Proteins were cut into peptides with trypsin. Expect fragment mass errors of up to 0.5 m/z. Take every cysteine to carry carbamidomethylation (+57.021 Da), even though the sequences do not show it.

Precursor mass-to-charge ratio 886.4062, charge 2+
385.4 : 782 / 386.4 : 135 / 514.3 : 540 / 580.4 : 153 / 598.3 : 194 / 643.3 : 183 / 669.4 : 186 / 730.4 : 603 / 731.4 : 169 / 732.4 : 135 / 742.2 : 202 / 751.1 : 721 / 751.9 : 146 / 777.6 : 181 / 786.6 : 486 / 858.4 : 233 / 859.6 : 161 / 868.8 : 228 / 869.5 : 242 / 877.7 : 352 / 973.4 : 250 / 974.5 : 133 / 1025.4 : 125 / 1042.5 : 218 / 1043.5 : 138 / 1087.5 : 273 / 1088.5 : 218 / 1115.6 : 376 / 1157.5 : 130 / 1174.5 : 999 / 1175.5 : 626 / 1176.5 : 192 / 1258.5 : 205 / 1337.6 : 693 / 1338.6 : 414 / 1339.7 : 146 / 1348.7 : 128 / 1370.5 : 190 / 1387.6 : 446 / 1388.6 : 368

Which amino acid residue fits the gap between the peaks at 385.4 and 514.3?
The residue matching the gap of 128.9 is glutamate (E), residue mass 129.0.

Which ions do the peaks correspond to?
385.4  y3
386.4  y3 isotope
514.3  y4
580.4  b5-H2O
598.3  b5
643.3  y5
669.4  y11++
730.4  y6
731.4  y6 isotope
751.1  y12++
786.6  y13++
858.4  y7
859.6  y7 isotope
877.7  parent-H2O++
973.4  y8
974.5  y8 isotope
1025.4  b9-NH3
1042.5  b9
1043.5  b9 isotope
1087.5  y9
1088.5  y9 isotope
1157.5  y10-NH3
1174.5  y10
1175.5  y10 isotope
1258.5  b11
1337.6  y11
1338.6  y11 isotope
1370.5  b12-NH3
1387.6  b12
1388.6  b12 isotope

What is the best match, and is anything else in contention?
SLAYYSNDQSEEPLR (firm)

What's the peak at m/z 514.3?
That's y4 at m/z 514.3, in other words the last 4 residues (EPLR), charge 1+.

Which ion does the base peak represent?
The ion observed at m/z 1174.5 is y10. It represents the last 10 residues (SNDQSEEPLR), charge 1+.

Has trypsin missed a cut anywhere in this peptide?
No.